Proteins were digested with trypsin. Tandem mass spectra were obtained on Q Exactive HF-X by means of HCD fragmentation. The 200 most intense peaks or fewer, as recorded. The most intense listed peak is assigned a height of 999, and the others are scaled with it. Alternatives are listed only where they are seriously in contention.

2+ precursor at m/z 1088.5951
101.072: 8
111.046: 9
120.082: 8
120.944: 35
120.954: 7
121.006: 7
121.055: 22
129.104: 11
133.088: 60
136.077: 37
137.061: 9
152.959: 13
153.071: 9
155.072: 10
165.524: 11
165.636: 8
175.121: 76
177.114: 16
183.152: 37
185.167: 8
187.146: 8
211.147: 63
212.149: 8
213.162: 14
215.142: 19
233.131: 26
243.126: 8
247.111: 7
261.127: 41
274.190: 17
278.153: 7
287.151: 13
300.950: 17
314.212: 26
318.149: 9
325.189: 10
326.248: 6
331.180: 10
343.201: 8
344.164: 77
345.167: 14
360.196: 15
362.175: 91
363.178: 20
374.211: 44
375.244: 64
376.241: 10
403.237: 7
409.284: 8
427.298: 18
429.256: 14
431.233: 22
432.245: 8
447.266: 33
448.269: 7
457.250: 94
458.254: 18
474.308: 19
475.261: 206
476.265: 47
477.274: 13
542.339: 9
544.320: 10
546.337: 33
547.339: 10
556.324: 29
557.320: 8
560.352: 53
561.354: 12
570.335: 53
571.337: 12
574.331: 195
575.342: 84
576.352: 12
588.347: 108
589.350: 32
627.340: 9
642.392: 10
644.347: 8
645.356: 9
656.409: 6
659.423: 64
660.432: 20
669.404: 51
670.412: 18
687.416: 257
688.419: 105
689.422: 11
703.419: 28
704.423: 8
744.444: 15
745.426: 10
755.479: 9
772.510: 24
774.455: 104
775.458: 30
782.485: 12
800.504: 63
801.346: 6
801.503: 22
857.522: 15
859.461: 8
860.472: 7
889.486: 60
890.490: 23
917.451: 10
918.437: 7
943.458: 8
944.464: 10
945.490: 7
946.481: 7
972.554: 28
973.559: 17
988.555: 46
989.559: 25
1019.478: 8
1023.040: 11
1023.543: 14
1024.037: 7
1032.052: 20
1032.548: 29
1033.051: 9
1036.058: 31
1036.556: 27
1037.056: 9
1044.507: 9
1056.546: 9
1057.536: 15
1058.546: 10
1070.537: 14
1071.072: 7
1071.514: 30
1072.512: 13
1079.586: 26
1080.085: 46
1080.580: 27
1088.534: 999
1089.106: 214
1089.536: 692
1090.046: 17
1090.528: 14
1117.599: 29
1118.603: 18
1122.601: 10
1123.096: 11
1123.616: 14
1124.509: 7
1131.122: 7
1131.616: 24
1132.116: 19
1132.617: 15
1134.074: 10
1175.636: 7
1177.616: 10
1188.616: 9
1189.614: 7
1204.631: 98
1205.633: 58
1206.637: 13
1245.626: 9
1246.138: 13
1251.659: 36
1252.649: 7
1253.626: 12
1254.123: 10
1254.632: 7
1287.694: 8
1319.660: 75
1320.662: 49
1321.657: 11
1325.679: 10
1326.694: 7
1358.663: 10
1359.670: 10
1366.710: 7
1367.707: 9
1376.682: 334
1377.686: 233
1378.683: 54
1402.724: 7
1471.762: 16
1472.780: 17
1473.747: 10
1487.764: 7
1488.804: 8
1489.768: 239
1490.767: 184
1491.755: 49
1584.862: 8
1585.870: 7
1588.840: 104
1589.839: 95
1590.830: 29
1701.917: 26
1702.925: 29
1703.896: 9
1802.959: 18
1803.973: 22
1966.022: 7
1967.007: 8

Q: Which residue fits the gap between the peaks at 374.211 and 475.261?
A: The distance between the peaks is 101.050, which fits the residue mass of threonine (T), 101.048.

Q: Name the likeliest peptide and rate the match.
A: IPYTLVLGDSEVDAQTVTVR
Assignment confidence: 99%

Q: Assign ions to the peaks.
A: 175.121 y1+ | 274.190 y2+ | 375.244 y3+ | 474.308 y4+ | 703.419 y6+ | 774.455 y7+ | 889.486 y8+ | 988.555 y9+ | 1117.599 y10+ | 1204.631 y11+ | 1319.660 y12+ | 1376.682 y13+ | 1489.768 y14+ | 1588.840 y15+ | 1701.917 y16+ | 1802.959 y17+ | 1966.022 y18+ | 1032.052 y19++ | 211.147 b2+ | 374.211 b3+ | 475.261 b4+ | 588.347 b5+ | 687.416 b6+ | 800.504 b7+ | 857.522 b8+ | 972.554 b9+ | 1287.694 b12+ | 1402.724 b13+ | 1358.663 y13-H2O+ | 1471.762 y14-H2O+ | 1023.040 y19-H2O++ | 457.250 b4-H2O+ | 570.335 b5-H2O+ | 669.404 b6-H2O+ | 782.485 b7-H2O+ | 183.152 a2+ | 447.266 a4+ | 560.352 a5+ | 659.423 a6+ | 772.510 a7+ | 1079.586 parent-H2O++ | 1080.085 parent-NH3++ | 185.167 internal LV-CO | 187.146 internal TL-CO | 213.162 internal LV | 215.142 internal TL | 233.131 internal PY-CO | 261.127 internal PY | 314.212 internal TLV | 326.248 internal LVL | 344.164 internal PYT-H2O | 362.175 internal PYT | 427.298 internal TLVL | 477.274 internal YTLV | 574.331 internal PYTLV | 101.072 imm(Q) | 136.077 imm(Y) | 212.149 b2+ iso1 | 345.167 internal PYT-H2O iso1 | 363.178 internal PYT iso1 | 448.269 a4+ iso1 | 458.254 b4-H2O+ iso1 | 476.265 b4+ iso1 | 561.354 a5+ iso1 | 571.337 b5-H2O+ iso1 | 589.350 b5+ iso1 | 660.432 a6+ iso1 | 670.412 b6-H2O+ iso1 | 688.419 b6+ iso1 | 689.422 b6+ iso2 | 704.423 y6+ iso1 | 775.458 y7+ iso1 | 801.503 b7+ iso1 | 890.490 y8+ iso1 | 973.559 b9+ iso1 | 989.559 y9+ iso1 | 1023.543 y19-H2O++ iso1 | 1024.037 y19-H2O++ iso2 | 1032.548 y19++ iso1 | 1033.051 y19++ iso2 | 1080.580 parent-NH3++ iso1 | 1118.603 y10+ iso1 | 1205.633 y11+ iso1 | 1206.637 y11+ iso2 | 1320.662 y12+ iso1 | 1321.657 y12+ iso2 | 1359.670 y13-H2O+ iso1 | 1377.686 y13+ iso1 | 1378.683 y13+ iso2 | 1490.767 y14+ iso1 | 1589.839 y15+ iso1 | 1590.830 y15+ iso2 | 1702.925 y16+ iso1 | 1803.973 y17+ iso1

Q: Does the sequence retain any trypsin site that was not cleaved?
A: Zero.